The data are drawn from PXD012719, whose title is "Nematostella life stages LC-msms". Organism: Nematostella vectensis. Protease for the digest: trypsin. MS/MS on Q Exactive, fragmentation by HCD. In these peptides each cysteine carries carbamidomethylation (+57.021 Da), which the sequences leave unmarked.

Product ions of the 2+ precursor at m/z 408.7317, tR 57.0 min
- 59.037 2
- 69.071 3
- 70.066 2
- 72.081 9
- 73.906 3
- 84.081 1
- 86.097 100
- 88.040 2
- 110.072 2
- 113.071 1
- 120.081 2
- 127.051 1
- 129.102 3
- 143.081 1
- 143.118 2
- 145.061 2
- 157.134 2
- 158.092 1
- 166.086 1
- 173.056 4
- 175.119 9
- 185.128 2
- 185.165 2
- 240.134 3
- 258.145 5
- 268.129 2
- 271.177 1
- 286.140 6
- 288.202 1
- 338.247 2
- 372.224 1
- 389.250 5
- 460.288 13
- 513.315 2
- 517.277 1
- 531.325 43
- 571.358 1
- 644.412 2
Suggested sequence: DGIAATLR
Posterior probability: 99%
PTMs: none
Molecular formula: C34H61N11O12
Theoretical neutral mass: 815.4501 Da
Intensity explained: 83%
Backbone bonds with an ion: 6 of 7
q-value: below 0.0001
Organism: Nematostella vectensis
Precursor neutral mass: 815.449 Da
Order not shown by the fragments: D1-G2
Annotation:
- 59.037 2 unknown
- 69.071 3 unknown
- 70.066 2 unknown
- 72.081 9 unknown
- 73.906 3 unknown
- 84.081 1 unknown
- 86.097 100 Imm-L/I
- 88.040 2 a1
- 110.072 2 unknown
- 113.071 1 unknown
- 120.081 2 unknown
- 127.051 1 unknown
- 129.102 3 unknown
- 143.081 1 int. AA
- 143.118 2 unknown
- 145.061 2 a2
- 157.134 2 int. IA-CO
- 158.092 1 y1-NH3
- 166.086 1 unknown
- 173.056 4 b2
- 175.119 9 y1
- 185.128 2 int. IA
- 185.165 2 unknown
- 240.134 3 unknown
- 258.145 5 a3
- 268.129 2 b3-H2O
- 271.177 1 y2-NH3
- 286.140 6 b3
- 288.202 1 y2
- 338.247 2 unknown
- 372.224 1 y3-NH3
- 389.250 5 y3
- 460.288 13 y4
- 513.315 2 y5-H2O
- 517.277 1 unknown
- 531.325 43 y5
- 571.358 1 unknown
- 644.412 2 y6